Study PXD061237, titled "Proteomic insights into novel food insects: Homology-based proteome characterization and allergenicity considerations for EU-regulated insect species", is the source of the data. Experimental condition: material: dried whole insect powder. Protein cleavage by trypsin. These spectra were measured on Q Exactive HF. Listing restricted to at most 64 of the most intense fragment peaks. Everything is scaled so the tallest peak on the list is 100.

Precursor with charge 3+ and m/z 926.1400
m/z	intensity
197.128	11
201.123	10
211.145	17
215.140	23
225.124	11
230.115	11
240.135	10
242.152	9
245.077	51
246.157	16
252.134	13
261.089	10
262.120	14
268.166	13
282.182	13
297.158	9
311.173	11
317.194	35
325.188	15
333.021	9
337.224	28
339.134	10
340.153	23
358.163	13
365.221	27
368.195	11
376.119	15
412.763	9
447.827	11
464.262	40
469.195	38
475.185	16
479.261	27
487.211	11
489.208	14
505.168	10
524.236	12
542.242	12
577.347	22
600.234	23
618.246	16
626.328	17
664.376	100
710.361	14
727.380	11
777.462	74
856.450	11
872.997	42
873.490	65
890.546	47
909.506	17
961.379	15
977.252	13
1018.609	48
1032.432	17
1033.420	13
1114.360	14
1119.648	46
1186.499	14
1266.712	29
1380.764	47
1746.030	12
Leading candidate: ELDEMVN[Deamidated]EAPGPINFTQLLSLFAAR (probable)
Elemental formula: C124H194N30O40S
Calculated monoisotopic mass: 2775.3789 Da
Error: +6.9 ppm
Matched intensity: 74%
Residues whose order the peaks leave open: E1-D3, V6-E8, P10-G11, P12-I13, A24-R25
Ions assigned:
197.128	11	unassigned
201.123	10	LS internal
211.145	17	PI internal
215.140	23	a2
225.124	11	b2-H2O
230.115	11	TQ internal
240.135	10	unassigned
242.152	9	QL internal
245.077	51	DE internal
246.157	16	y2
252.134	13	PGP internal
261.089	10	EM internal
262.120	14	NF internal
268.166	13	GPI internal
282.182	13	unassigned
297.158	9	unassigned
311.173	11	unassigned
317.194	35	y3
325.188	15	PIN internal
333.021	9	unassigned
337.224	28	unassigned
339.134	10	unassigned
340.153	23	b3-H2O
358.163	13	b3
365.221	27	PGPI internal
368.195	11	unassigned
376.119	15	DEM internal
412.763	9	unassigned
447.827	11	unassigned
464.262	40	y4
469.195	38	b4-H2O
475.185	16	DEMV internal
479.261	27	PGPIN internal
487.211	11	b4
489.208	14	unassigned
505.168	10	unassigned
524.236	12	unassigned
542.242	12	unassigned
577.347	22	y5
600.234	23	b5-H2O
618.246	16	b5
626.328	17	PGPINF internal
664.376	100	y6
710.361	14	unassigned
727.380	11	unassigned
777.462	74	y7
856.450	11	unassigned
872.997	42	y16^2+
873.490	65	unassigned
890.546	47	y8
909.506	17	unassigned
961.379	15	b8
977.252	13	unassigned
1018.609	48	y9
1032.432	17	b9
1033.420	13	unassigned
1114.360	14	unassigned
1119.648	46	y10
1186.499	14	b11
1266.712	29	y11
1380.764	47	y12
1746.030	12	unassigned